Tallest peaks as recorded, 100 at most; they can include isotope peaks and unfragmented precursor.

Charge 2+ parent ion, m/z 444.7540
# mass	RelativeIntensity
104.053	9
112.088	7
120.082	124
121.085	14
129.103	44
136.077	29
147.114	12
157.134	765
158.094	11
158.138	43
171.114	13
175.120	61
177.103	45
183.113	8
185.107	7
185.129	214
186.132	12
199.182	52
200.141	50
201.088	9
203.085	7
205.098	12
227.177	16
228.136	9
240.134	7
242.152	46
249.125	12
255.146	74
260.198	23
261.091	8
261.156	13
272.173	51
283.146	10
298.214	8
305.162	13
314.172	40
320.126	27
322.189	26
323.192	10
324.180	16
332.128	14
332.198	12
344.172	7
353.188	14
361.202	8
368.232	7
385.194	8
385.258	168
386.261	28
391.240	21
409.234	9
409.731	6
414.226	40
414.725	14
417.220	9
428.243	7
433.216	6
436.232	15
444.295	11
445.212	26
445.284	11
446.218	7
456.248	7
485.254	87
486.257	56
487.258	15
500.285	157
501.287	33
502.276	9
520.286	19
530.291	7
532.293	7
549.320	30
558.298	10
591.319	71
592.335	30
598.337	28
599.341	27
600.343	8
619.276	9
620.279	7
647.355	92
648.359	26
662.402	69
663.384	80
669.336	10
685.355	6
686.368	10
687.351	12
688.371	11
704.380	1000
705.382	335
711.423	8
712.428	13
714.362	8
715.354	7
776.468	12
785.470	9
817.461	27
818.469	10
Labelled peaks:
175.120: y1
272.173: y2
385.258: y3
500.285: y4
647.355: y5
324.180: y5(2+)
704.380: y6
817.461: y7
409.234: y7(2+)
185.129: b2
242.152: b3
158.094: y1-NH3
255.146: y2-NH3
368.232: y3-NH3
686.368: y6-H2O
687.351: y6-NH3
157.134: a2
171.114: internal-LG
177.103: internal-GF-CO
205.098: internal-GF
320.126: internal-GFD
112.088: imm R-NH3
120.082: imm F
121.085: imm F 13C
158.138: a2 13C
186.132: b2 13C
386.261: y3 13C
501.287: y4 13C
648.359: y5 13C
705.382: y6 13C
818.469: y7 13C
Possible identities:
1. ALGFDLPR	99%
Molecular formula: C41H65N11O11
Monoisotopic mass: 887.4865 Da
Explained intensity: 72%
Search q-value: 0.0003
Observed mass: 887.493 Da
Order not fixed by the main ion series: none

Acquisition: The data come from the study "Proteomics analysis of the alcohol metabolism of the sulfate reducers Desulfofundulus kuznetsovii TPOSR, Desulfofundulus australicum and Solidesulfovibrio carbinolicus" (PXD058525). Conditions of this sample: material: cells; genotype: wild type; treatment: electron donor: methanol; dose: 20 mM; medium: sulfate basal medium with cobalt and vitamin B12; time: mid-exponential phase. Proteolysis: trypsin. Instrument: Orbitrap Exploris 480; fragmentation: HCD.